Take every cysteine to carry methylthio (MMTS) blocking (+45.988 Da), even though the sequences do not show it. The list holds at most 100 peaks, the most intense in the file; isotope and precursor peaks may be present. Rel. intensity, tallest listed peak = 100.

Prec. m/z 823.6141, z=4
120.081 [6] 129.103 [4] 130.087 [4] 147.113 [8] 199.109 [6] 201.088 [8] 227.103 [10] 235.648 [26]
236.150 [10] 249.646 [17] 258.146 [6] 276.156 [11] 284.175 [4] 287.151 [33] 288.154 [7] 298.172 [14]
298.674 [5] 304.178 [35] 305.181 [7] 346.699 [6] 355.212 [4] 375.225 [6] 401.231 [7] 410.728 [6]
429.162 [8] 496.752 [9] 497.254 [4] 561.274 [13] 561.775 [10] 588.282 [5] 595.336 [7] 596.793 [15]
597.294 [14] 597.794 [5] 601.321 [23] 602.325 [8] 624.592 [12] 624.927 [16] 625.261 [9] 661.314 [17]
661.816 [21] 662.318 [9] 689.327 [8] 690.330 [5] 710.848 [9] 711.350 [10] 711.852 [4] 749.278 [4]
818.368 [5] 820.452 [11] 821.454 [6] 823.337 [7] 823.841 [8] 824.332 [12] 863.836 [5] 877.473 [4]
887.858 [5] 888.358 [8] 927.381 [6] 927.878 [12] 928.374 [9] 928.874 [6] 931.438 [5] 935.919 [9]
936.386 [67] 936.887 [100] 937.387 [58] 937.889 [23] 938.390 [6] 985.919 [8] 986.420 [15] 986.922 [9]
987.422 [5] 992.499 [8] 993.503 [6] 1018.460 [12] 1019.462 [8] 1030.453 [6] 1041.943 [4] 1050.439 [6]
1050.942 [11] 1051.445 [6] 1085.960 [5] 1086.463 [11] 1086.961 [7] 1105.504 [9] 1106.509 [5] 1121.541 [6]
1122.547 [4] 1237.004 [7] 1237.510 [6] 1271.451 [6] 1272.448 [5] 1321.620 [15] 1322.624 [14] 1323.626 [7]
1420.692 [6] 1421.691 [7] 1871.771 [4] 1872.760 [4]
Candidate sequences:
#1 FRPPPPQGDEAEVPESDMGQSSSNEPEVEK with a sodium ion in place of a proton (+21.982 Da); the site is not settled: 90%
Fragment ions: Imm-F 120.08; y1-H2O 129.10; y1-NH3 130.09; y1 147.11; int. PE-CO 199.11; int. EA 201.09; int. PE 227.10; b4^2+ 249.65; y2-H2O 258.15; y2 276.16; b2-NH3 287.15; b2-NH3 M+1 288.15; b5^2+ 298.17; b5^2+ M+1 298.67; b2 304.18; b2 M+1 305.18; b6^2+ 346.70; y3 375.23; b3 401.23; b7^2+ 410.73; b9^2+ 496.75; b9^2+ M+1 497.25; b10^2+ 561.27; b10^2+ M+1 561.78; b11-NH3^2+ 588.28; b5 595.34; b11^2+ 596.79; b11^2+ M+1 597.29; b11^2+ M+2 597.79; y5 601.32; y5 M+1 602.33; b12^2+ 661.31; b12^2+ M+1 661.82; b12^2+ M+2 662.32; b13^2+ 710.85; b13^2+ M+1 711.35; b13^2+ M+2 711.85; b7 820.45; b7 M+1 821.45; b8 877.47; y16^2+ 887.86; y16^2+ M+1 888.36; y17-H2O^2+ 927.38; y17-NH3^2+ 927.88; y17-NH3^2+ M+1 928.37; y17-NH3^2+ M+2 928.87; y8 931.44; b17^2+ 935.92; y17^2+ 936.39; y17^2+ M+1 936.89; y17^2+ M+2 937.39; y17^2+ M+3 937.89; y18^2+ 985.92; y18^2+ M+1 986.42; y18^2+ M+2 986.92; y18^2+ M+3 987.42; b9 992.50; b9 M+1 993.50; y19^2+ 1050.44; y19^2+ M+1 1050.94; y19^2+ M+2 1051.45; y20^2+ 1085.96; y20^2+ M+1 1086.46; y20^2+ M+2 1086.96; y10 1105.50; y10 M+1 1106.51; b10 1121.54; b10 M+1 1122.55; b12 1321.62; b12 M+1 1322.62; b12 M+2 1323.63; b13 1420.69; b13 M+1 1421.69; y17 1871.77; y17 M+1 1872.76

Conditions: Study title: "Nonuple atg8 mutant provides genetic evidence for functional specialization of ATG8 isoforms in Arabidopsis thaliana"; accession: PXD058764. Sampled organism(s): Arabidopsis thaliana. The study tests whether the nine ATG8 isoforms of Arabidopsis thaliana have specialised functions, using a nonuple atg8 mutant complemented with single isoforms. Proximity labelling proteomics (TurboID fused to ATG8A or ATG8H, with TurboID alone as control) in seedlings under nitrogen starvation or control medium identifies isoform-specific interactors. Recorded for this sample: strain: Col-0; material: seedlings, 7-day-old; extract: streptavidin pull-down of biotinylated proteins, on-bead trypsin digest. The protein sample was treated with trypsin for digestion. Mass spectrometer: Orbitrap Exploris 480. Fragmentation method: HCD.